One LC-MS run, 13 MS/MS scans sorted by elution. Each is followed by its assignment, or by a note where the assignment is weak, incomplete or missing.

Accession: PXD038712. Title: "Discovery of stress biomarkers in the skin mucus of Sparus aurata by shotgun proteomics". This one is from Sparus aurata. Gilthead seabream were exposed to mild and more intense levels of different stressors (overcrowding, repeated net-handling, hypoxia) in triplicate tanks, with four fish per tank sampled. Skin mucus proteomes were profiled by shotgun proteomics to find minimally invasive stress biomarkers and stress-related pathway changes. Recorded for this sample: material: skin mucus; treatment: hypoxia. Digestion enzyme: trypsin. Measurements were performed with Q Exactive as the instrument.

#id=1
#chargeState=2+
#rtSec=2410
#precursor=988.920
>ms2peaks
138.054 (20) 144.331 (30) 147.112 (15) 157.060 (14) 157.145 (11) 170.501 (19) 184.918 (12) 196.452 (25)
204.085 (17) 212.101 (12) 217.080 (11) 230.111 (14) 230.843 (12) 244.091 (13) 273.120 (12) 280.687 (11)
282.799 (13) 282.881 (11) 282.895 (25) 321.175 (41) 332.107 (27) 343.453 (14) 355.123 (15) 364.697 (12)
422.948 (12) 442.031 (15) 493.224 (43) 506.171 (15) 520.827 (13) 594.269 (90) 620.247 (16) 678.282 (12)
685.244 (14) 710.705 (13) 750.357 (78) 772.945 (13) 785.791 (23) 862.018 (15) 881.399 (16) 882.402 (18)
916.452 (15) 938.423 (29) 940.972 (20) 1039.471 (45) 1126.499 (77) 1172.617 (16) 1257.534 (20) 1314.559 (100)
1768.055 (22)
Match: SSSEDRGMSTGMGVTGDSSK with an M+1 precursor
P(correct): 99%
Peak identities:
- 147.112: y1+
- 157.060: b2-H2O+
- 217.080: int(SE)
- 244.091: b3-H2O+
- 321.175: y3+
- 332.107: int(SED)
- 493.224: y5+
- 506.171: b5+
- 594.269: y6+
- 750.357: y8+
- 881.399: y9+
- 882.402: y9+ isotope
- 938.423: y10+
- 1039.471: y11+
- 1126.499: y12+
- 1257.534: y13+
- 1314.559: y14+

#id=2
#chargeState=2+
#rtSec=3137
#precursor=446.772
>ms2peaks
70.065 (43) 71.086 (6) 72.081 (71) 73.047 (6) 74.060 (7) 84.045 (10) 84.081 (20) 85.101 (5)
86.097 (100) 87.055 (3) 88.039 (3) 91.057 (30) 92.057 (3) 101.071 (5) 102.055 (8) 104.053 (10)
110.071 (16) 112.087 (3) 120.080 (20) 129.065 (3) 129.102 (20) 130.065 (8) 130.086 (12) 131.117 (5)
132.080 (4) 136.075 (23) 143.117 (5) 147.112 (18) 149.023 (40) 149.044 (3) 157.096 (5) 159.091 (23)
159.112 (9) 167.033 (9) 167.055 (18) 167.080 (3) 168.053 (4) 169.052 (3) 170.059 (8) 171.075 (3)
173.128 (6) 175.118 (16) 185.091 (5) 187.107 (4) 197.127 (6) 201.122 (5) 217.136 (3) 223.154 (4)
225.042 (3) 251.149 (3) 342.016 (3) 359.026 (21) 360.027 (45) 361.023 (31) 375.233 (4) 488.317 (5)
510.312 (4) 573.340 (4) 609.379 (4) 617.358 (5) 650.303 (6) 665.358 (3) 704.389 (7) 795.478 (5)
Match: PSVVVHVR
P(correct): 65%
Peak identities:
- 70.065: imm(P)
- 72.081: imm(V)
- 110.071: imm(H)
- 112.087: imm(R-NH3)
- 157.096: a2+
- 167.080: b2-H2O+
- 175.118: y1+
- 185.091: b2+
- 510.312: y4+
- 609.379: y5+
- 795.478: y7+

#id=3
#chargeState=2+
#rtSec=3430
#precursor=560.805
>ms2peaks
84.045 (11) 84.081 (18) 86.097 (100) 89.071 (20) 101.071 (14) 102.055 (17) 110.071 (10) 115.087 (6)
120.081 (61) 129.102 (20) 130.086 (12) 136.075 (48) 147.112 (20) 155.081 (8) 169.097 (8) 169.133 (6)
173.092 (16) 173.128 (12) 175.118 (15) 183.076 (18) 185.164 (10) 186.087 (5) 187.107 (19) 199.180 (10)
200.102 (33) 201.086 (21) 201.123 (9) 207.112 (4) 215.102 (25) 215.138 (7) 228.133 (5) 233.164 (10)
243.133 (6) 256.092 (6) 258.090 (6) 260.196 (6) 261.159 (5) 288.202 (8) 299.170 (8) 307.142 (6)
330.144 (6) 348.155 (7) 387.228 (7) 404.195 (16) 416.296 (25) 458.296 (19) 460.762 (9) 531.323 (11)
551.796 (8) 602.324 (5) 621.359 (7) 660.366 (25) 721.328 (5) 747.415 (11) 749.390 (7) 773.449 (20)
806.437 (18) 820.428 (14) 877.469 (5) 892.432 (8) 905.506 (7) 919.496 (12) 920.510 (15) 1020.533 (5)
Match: AQVAFLQGER with an M+2 precursor
P(correct): 90%
Peak identities:
- 84.045: imm(E-H2O)
- 86.097: imm(L/I)
- 101.071: imm(Q)
- 102.055: imm(E)
- 120.081: imm(F)
- 175.118: y1+
- 183.076: b2-NH3+
- 200.102: b2+
- 299.170: b3+
- 602.324: y5+
- 749.390: y6+
- 820.428: y7+
- 919.496: y8+
Further peaks fit a co-eluting peptide: VDVGQYPTIK, charge 2, m/z 560.31; its peaks: y1+ 147.112, b2+ 215.102, y2+ 260.196, y4+ 458.296, y5+ 621.359, y7+ 806.437, y8+ 905.506, y9+ 1020.533

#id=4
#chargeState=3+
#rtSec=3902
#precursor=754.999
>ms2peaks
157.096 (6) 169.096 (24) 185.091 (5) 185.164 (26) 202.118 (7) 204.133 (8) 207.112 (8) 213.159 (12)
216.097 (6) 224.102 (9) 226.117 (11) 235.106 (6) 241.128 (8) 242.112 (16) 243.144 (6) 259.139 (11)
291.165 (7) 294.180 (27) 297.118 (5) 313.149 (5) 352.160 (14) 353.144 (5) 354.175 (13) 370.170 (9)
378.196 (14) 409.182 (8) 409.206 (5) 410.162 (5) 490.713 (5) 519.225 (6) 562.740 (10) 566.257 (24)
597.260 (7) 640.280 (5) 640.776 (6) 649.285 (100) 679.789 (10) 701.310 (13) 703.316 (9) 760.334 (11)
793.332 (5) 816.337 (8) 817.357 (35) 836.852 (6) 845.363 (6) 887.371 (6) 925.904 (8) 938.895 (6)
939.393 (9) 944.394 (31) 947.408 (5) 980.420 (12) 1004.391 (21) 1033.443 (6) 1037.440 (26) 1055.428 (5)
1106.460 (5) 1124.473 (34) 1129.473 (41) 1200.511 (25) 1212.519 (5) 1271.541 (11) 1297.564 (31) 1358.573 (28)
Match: GPSQ(deam)GFSSRSFSGYGGHGMSSGK
P(correct): 50%
Runners-up: GPSQGFSSRSFSGYGGHGMSSGK with an M+1 precursor (40%)
Peak identities for the leading candidate:
- 204.133: y2+
- 224.102: b3-H2O+
- 242.112: b3+
- 291.165: y3+
- 352.160: y7++
- 353.144: b4-H2O+
- 378.196: y4+
- 409.182: y9++
- 410.162: b5-H2O+
- 490.713: y10++
- 519.225: y11++
- 562.740: y12++
- 566.257: y6+
- 679.789: y14++
- 703.316: y7+
- 760.334: y8+
- 817.357: y9+
- 980.420: y10+
- 1037.440: y11+
- 1106.460: y12-H2O+
- 1124.473: y12+
- 1271.541: y13+
- 1358.573: y14+

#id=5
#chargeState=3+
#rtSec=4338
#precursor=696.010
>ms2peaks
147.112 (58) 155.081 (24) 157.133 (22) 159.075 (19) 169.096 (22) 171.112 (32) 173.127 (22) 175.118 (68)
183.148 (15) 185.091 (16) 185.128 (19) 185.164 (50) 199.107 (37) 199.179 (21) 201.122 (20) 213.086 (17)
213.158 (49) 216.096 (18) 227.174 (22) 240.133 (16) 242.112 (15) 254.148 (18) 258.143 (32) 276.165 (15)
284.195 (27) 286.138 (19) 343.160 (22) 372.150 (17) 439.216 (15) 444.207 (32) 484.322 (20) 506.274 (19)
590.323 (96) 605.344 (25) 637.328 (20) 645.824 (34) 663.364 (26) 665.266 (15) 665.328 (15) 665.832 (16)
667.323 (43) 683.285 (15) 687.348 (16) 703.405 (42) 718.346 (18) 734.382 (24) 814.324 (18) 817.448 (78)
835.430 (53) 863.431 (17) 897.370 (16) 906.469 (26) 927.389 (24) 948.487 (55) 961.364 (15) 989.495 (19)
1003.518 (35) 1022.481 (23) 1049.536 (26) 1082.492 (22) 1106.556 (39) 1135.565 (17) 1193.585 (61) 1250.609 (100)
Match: C(cam)DIHKLDEAPATEVVMTR with an M+1 precursor
P(correct): 90%
Peak identities:
- 175.118: y1+
- 276.165: y2+
- 506.274: y4+
- 605.344: y5+
- 734.382: y6+
- 835.430: y7+
- 906.469: y8+
- 1003.518: y9+
- 1082.492: b9+

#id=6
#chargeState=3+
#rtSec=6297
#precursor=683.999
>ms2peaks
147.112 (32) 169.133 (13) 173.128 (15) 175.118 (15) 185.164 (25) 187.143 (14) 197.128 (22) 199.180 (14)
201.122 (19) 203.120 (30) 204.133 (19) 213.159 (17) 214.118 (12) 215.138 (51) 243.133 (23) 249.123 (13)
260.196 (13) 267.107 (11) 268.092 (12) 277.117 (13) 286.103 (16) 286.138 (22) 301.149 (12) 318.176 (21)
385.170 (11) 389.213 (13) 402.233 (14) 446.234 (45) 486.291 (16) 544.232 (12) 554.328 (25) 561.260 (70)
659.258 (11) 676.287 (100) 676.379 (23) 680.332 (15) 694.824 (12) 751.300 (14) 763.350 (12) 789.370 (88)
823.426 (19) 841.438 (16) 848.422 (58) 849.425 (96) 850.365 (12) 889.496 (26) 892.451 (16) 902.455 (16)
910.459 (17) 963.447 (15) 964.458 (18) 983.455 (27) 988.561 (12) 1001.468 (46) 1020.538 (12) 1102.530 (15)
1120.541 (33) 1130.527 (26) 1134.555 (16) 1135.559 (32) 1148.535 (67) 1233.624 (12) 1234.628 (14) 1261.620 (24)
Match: ELLVRDDC(cam)FILDN(deam)GANGK
P(correct): 98%
Peak identities:
- 147.112: y1+
- 185.164: int(LV-CO)
- 204.133: y2+
- 213.159: int(LV)
- 215.138: a2+
- 243.133: b2+
- 301.149: y3-NH3+
- 318.176: y3+
- 389.213: y4+
- 446.234: y5+
- 544.232: y6-NH3+
- 561.260: y6+
- 659.258: y7-NH3+
- 676.287: y7+
- 789.370: y8+
- 823.426: b7-H2O+
- 841.438: b7+
- 902.455: y9+
- 983.455: b8-H2O+
- 1001.468: b8+
- 1120.541: a9+
- 1130.527: b9-H2O+
- 1148.535: b9+
- 1233.624: a10+
- 1234.628: a10+ isotope
- 1261.620: b10+

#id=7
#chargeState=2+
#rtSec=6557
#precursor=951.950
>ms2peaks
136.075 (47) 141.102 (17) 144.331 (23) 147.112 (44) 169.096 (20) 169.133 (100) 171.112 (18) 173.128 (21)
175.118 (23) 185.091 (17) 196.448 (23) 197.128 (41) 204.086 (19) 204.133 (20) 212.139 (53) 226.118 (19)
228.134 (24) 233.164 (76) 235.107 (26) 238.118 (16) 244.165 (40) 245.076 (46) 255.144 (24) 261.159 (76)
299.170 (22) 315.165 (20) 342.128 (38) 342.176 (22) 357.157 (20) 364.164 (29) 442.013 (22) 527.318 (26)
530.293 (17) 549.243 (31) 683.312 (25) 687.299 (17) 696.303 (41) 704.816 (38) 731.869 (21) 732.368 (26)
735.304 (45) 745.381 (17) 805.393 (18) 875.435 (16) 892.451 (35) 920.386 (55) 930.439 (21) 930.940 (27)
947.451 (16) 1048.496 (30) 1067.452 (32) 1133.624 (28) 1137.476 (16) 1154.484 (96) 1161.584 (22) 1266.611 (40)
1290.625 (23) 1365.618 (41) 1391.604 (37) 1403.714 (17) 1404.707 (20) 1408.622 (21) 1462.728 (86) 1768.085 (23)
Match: LFFSPRSFGQGEANC(cam)GK with an M+1 precursor
P(correct): 95%
Peak identities:
- 147.112: y1+
- 204.133: y2+
- 233.164: a2+
- 261.159: b2+
- 364.164: y3+
- 549.243: y5+
- 735.304: y7+
- 920.386: y9+
- 1067.452: y10+
- 1154.484: y11+

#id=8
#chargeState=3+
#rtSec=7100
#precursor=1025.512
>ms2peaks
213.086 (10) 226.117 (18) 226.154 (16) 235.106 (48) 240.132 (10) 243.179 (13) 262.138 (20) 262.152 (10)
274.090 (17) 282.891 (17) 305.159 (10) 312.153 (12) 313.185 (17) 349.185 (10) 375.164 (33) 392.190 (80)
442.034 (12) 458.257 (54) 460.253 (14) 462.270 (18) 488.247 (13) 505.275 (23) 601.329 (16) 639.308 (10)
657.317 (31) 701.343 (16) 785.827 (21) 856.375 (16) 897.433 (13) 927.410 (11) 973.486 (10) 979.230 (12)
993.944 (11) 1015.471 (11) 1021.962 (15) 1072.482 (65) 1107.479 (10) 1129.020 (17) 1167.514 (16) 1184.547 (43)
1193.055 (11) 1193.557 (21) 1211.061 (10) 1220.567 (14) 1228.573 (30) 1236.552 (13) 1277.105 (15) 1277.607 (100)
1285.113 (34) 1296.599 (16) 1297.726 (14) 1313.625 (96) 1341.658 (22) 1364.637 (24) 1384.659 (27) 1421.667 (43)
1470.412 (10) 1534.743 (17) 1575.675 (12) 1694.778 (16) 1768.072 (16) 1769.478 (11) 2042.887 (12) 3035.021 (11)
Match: SFRILAQLTGTENEQAPENSGKNEPVDK with an M+2 precursor
P(correct): 99%
Peak identities:
- 235.106: b2+
- 262.138: y2+
- 312.153: int(PVD)
- 313.185: int(LAQ)
- 458.257: y4+
- 657.317: y12++
- 701.343: y6+
- 973.486: y9+
- 1021.962: y19++
- 1072.482: y20++
- 1129.020: y21++
- 1184.547: y22-NH3++
- 1193.055: y22++
- 1193.557: y22++ isotope
- 1228.573: y23++
- 1285.113: y24++
- 1296.599: y12-NH3+
- 1313.625: y12+
- 1341.658: y25++
- 1384.659: y13+

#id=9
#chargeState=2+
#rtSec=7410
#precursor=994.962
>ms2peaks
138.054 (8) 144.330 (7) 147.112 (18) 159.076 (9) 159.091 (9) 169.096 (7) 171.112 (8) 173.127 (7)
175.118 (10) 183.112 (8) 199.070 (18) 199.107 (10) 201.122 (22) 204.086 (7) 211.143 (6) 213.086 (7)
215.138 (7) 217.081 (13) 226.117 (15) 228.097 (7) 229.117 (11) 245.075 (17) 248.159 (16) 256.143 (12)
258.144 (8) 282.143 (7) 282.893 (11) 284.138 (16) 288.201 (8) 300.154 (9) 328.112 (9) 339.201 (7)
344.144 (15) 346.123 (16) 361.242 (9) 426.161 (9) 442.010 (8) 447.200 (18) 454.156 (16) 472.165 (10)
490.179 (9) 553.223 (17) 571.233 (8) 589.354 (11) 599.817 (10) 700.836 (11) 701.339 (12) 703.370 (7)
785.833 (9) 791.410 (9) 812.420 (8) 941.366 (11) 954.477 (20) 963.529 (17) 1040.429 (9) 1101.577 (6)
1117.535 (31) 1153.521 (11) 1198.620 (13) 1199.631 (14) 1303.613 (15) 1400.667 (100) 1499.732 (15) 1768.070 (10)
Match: GSTN(deam)EVPWYYSDEVLTK
P(correct): 95%
Peak identities:
- 147.112: y1+
- 159.091: imm(W)
- 228.097: b3-H2O+
- 248.159: y2+
- 328.112: int(TN(deam)E-H2O)
- 344.144: int(N(deam)EV)
- 346.123: int(TN(deam)E)
- 361.242: y3+
- 447.200: int(PWY)
- 472.165: b5-H2O+
- 490.179: b5+
- 571.233: b6-H2O+
- 589.354: y5+
- 700.836: y11++
- 701.339: y11++ isotope
- 791.410: y7+
- 954.477: y8+
- 1117.535: y9+
- 1303.613: y10+
- 1400.667: y11+
- 1499.732: y12+

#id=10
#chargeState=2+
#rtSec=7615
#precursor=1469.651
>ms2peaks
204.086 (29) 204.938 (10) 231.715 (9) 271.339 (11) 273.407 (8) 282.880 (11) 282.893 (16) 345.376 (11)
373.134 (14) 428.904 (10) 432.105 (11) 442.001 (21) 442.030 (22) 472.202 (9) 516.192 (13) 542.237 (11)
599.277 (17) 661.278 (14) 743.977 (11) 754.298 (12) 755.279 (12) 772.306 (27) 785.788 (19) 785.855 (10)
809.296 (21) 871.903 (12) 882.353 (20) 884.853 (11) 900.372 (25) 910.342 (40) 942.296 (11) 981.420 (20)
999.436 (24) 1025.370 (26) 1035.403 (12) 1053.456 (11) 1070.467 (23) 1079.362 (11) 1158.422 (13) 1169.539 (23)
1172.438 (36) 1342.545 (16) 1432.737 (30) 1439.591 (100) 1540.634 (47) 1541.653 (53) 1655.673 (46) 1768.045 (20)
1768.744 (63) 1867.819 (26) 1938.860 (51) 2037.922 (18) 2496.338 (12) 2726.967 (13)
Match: ADGEVDGQQVAVIDTPGLFDTC(cam)EDEEK with an M+1 precursor
P(correct): 99%
Peak identities:
- 373.134: b4+
- 472.202: b5+
- 754.298: b8-H2O+
- 755.279: b8-NH3+
- 772.306: b8+
- 809.296: y6+
- 882.353: b9-H2O+
- 900.372: b9+
- 910.342: y7+
- 981.420: b10-H2O+
- 999.436: b10+
- 1025.370: y8+
- 1053.456: b11-NH3+
- 1070.467: b11+
- 1169.539: b12+
- 1172.438: y9+
- 1342.545: y11+
- 1439.591: y12+
- 1540.634: y13+
- 1655.673: y14+
- 1768.744: y15+
- 1867.819: y16+
- 1938.860: y17+
- 2037.922: y18+

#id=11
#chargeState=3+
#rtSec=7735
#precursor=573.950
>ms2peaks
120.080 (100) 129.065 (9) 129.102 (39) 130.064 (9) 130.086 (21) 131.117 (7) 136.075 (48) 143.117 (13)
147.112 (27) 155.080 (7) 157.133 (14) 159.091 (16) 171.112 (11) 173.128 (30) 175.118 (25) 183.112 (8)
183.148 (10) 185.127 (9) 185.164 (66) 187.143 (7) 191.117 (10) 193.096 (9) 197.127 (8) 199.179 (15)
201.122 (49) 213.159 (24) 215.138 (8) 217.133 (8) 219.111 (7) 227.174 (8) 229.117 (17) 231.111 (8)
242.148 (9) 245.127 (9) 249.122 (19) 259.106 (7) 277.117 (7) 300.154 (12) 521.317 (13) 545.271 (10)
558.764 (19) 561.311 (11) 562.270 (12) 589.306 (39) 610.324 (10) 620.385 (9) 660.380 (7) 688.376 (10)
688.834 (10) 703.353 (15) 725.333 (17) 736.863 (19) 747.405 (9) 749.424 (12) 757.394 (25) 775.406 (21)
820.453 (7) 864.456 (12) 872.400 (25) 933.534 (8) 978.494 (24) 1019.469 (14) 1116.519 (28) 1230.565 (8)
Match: LVEFNPFFYHYSR with an M+1 precursor
P(correct): 99%
Peak identities:
- 120.080: imm(F)
- 136.075: imm(Y)
- 175.118: y1+
- 185.164: a2+
- 213.159: b2+
- 558.764: y8++
- 562.270: y4+
- 725.333: y5+
- 872.400: y6+
- 1019.469: y7+
- 1116.519: y8+
- 1230.565: y9+

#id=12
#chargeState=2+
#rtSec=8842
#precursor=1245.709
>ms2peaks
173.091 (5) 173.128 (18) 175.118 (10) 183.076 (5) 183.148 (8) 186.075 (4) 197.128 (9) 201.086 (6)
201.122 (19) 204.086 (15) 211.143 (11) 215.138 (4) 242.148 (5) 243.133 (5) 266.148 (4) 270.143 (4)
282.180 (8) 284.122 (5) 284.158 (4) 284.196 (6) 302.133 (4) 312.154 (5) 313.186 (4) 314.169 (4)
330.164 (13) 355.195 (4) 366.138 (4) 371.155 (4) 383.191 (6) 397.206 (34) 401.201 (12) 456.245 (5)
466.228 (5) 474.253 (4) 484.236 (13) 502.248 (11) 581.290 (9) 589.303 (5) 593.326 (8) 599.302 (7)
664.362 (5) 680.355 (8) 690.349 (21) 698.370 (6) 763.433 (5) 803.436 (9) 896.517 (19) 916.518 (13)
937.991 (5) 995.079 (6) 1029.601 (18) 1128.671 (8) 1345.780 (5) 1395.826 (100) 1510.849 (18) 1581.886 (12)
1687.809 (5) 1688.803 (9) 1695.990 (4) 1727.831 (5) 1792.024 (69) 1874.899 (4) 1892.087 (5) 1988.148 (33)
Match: SLEATPVPLADPGLVILITNSNVR with an M+1 precursor
P(correct): 99%
Peak identities:
- 173.091: int(AT)
- 173.128: a2+
- 175.118: y1+
- 183.076: int(EA-H2O)
- 183.148: int(PL-CO)
- 197.128: int(PV)
- 201.086: int(EA)
- 201.122: b2+
- 211.143: int(PL)
- 215.138: int(IT)
- 243.133: int(LE)
- 270.143: int(ATP)
- 282.180: int(PLA)
- 284.122: int(ADP)
- 302.133: int(EAT)
- 312.154: b3-H2O+
- 314.169: int(LEA)
- 330.164: b3+
- 383.191: b4-H2O+
- 397.206: int(PLAD)
- 401.201: b4+
- 474.253: a5+
- 484.236: b5-H2O+
- 502.248: b5+
- 581.290: b6-H2O+
- 589.303: y5+
- 593.326: int(PVPLAD)
- 599.302: b6+
- 680.355: b7-H2O+
- 690.349: y6+
- 698.370: b7+
- 803.436: y7+
- 896.517: y17++
- 916.518: y8+
- 1029.601: y9+
- 1128.671: y10+
- 1395.826: y13+
- 1510.849: y14+
- 1581.886: y15+
- 1792.024: y17+
- 1988.148: y19+

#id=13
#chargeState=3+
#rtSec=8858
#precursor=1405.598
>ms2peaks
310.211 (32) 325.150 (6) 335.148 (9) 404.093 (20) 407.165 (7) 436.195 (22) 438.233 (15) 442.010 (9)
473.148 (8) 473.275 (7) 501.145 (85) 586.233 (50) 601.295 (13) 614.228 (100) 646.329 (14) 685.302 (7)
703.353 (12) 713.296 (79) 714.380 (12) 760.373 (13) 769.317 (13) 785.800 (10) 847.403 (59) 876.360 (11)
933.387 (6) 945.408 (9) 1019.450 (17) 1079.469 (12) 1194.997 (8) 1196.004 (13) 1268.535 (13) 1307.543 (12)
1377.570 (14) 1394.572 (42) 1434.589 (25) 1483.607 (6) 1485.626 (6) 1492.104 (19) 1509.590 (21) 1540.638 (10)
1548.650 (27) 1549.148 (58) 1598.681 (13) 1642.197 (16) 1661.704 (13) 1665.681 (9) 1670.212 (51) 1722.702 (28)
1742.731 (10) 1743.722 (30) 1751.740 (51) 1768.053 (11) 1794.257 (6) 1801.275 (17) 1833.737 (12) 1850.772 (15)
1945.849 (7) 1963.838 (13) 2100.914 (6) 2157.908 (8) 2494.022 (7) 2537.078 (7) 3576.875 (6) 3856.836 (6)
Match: C(pyrocam)MEPIVYGSVLDNSMFC(cam)AGHLQGGVDSC(cam)QGDSGGPLTC(cam)R
P(correct): 70%
Peak identities:
- 310.211: int(PIV)
- 335.148: y2+
- 404.093: b3+
- 436.195: y3+
- 473.148: a4+
- 473.275: int(PIVY)
- 501.145: b4+
- 586.233: a5+
- 614.228: b5+
- 646.329: y5+
- 685.302: a6+
- 703.353: y6+
- 713.296: b6+
- 760.373: y7+
- 847.403: y8+
- 876.360: b7+
- 933.387: b8+
- 945.408: y9-NH3+
- 1019.450: y10+
- 1079.469: y21++
- 1194.997: y23++
- 1268.535: y24++
- 1307.543: y12+
- 1377.570: y26++
- 1394.572: y13+
- 1434.589: y27++
- 1483.607: y28-NH3++
- 1492.104: y28++
- 1509.590: y14+
- 1548.650: b14+
- 1598.681: b29++
- 1661.704: b15-H2O+
- 1665.681: y16+
- 1670.212: y32++
- 1722.702: y17+
- 1742.731: y33-H2O++
- 1751.740: y33++
- 1801.275: y34++
- 1833.737: b35++
- 1850.772: y18+
- 1945.849: y19-H2O+
- 1963.838: y19+
- 2100.914: y20+
- 2157.908: y21+